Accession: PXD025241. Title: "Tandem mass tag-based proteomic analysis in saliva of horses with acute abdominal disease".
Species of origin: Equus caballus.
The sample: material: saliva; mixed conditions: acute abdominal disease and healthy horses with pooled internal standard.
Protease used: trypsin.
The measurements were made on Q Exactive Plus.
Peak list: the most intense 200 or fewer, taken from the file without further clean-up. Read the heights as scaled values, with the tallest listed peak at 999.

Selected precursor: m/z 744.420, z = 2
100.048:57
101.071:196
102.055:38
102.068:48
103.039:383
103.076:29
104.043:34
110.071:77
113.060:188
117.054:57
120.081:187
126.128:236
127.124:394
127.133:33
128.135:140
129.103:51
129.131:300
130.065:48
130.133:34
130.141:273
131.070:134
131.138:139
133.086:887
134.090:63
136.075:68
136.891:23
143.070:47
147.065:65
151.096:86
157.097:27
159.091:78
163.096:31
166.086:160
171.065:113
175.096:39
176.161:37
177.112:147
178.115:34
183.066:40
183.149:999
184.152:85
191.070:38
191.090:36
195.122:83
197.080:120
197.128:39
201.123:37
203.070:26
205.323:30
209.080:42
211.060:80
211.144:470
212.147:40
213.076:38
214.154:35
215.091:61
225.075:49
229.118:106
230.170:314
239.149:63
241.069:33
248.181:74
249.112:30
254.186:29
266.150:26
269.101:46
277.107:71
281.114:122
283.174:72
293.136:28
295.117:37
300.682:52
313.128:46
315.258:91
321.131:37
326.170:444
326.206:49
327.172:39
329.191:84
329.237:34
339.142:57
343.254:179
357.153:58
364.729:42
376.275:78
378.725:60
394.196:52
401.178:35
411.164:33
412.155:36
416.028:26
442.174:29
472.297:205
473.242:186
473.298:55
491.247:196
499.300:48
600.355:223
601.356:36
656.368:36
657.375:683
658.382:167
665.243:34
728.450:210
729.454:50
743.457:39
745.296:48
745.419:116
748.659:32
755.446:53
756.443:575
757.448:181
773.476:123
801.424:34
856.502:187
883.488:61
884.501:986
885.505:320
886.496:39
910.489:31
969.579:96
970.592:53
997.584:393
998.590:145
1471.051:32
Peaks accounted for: 166.086 y1, 281.114 y2, 394.196 y3, 491.247 y4, 343.254 b1, 472.297 b2, 600.355 b3, 657.375 b4, 756.443 b5, 884.501 b6, 997.584 b7, 473.242 y4-18, 315.258 a1, 728.450 a5, 856.502 a6, 326.170 internal PLD, 101.071 immonium Q, 102.055 immonium E, 120.081 immonium F, 230.170 whole tag, 126.128 tag reporter, 127.124 tag reporter, 127.133 tag reporter, 128.135 tag reporter, 129.131 tag reporter, 130.133 tag reporter, 130.141 tag reporter, 131.138 tag reporter, 327.172 internal PLD isotope, 473.298 b2 isotope, 601.356 b3 isotope, 658.382 b4 isotope, 729.454 a5 isotope, 757.448 b5 isotope, 885.505 b6 isotope, 998.590 b7 isotope
Proposed sequence: [TMT6plex]-LEQGVQLPLDF
How sure: confident
Formula: C66[13C]4H111N14[15N]O20 | Calculated mass: 1486.8234 Da | Explained intensity: 52% | Bonds covered: 10 of 10 | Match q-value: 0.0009 | Species: Equus caballus | Measured neutral mass: 1486.825 Da | Residues the ladder does not order: none